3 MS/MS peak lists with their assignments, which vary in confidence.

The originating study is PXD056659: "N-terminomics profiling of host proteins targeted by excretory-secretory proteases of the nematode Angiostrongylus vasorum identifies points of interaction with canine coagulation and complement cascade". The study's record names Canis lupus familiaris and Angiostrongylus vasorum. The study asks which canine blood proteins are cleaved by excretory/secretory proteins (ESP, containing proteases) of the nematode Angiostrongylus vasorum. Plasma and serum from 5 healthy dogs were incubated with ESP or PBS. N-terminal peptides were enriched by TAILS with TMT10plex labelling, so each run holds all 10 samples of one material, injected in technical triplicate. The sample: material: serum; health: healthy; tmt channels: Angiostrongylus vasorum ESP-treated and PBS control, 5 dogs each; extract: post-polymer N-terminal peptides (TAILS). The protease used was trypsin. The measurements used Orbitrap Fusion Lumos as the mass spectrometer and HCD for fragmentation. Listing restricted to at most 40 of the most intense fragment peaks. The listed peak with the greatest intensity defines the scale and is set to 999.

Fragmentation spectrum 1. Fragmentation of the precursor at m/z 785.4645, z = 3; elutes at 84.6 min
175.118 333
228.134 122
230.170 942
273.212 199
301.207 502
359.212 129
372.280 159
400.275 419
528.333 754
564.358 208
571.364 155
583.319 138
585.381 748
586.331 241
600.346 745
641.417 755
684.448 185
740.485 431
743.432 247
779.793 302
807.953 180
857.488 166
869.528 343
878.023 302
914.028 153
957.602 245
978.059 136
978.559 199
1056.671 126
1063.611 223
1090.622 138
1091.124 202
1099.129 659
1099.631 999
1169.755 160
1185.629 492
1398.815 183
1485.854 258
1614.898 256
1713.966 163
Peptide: [+229.1629]-EVQLVASGGDLVK[+229.1629]PAGSLR
Assignment confidence: 0.75
Peak annotations:
175.118 → y1 +R
600.346 → y6
957.602 → y7 +K[+229.1629]
1056.671 → y8 +V
1169.755 → y9 +L
585.381 → y9++
1398.815 → y12 +GGD
1485.854 → y13 +S
743.432 → y13++
359.212 → b1 +[+229.1629]-E
869.528 → b6
1185.629 → b10
878.023 → b13++ +LVK[+229.1629]
583.319 → y6-NH3
779.793 → p-NH3+++
230.170 → cleaved tag

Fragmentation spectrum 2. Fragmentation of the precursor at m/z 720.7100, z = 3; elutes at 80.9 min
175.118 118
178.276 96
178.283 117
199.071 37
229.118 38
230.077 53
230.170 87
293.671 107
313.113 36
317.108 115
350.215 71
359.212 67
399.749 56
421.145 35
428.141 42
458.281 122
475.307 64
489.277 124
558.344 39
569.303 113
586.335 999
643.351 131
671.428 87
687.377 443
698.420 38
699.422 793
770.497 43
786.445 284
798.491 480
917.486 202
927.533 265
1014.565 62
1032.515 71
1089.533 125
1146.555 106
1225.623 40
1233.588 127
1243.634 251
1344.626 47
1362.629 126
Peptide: [+229.1629]-EVQMVESGGDLVTPGGSLR
Assignment confidence: 0.75
Peak annotations:
175.118 → y1 +R
489.277 → y5
293.671 → y6++ +P
687.377 → y7 +T
786.445 → y8 +V
1014.565 → y10 +DL
359.212 → b1 +[+229.1629]-E
458.281 → b2 +V
586.335 → b3 +Q
1032.515 → b7
1089.533 → b8 +G
1146.555 → b9 +G
569.303 → b3-NH3
558.344 → a3
229.118 → int. VE
230.077 → int. GGD
317.108 → int. SGGD
230.170 → cleaved tag

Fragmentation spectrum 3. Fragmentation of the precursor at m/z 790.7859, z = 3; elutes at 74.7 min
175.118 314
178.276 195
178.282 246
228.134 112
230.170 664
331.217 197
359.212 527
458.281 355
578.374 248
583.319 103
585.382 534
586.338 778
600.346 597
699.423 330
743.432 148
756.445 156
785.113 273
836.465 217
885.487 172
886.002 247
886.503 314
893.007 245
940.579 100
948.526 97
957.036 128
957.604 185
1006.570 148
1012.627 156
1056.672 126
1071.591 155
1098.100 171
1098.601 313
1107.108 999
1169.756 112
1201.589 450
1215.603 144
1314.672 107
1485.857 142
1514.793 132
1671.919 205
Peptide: [+229.1629]-EVQLGESGGDLVK[+229.1629]PAGSLR
Assignment confidence: 0.75
Peak annotations:
175.118 → y1 +R
600.346 → y6
957.604 → y7 +K[+229.1629]
1056.672 → y8 +V
1169.756 → y9 +L
585.382 → y9++
1485.857 → y13
743.432 → y13++
1671.919 → y15 +GE
836.465 → y15++
893.007 → y16++ +L
957.036 → y17++ +Q
1006.570 → y18++ +V
359.212 → b1 +[+229.1629]-E
458.281 → b2 +V
586.338 → b3 +Q
699.423 → b4 +L
756.445 → b5 +G
885.487 → b6 +E
1201.589 → b10
1314.672 → b11 +L
886.002 → b13++ +VK[+229.1629]
583.319 → y6-NH3
940.579 → y7-NH3
948.526 → y17-NH3++
331.217 → a1
785.113 → p-NH3+++
228.134 → int. VQ
230.170 → cleaved tag
886.503 → b13++ iso1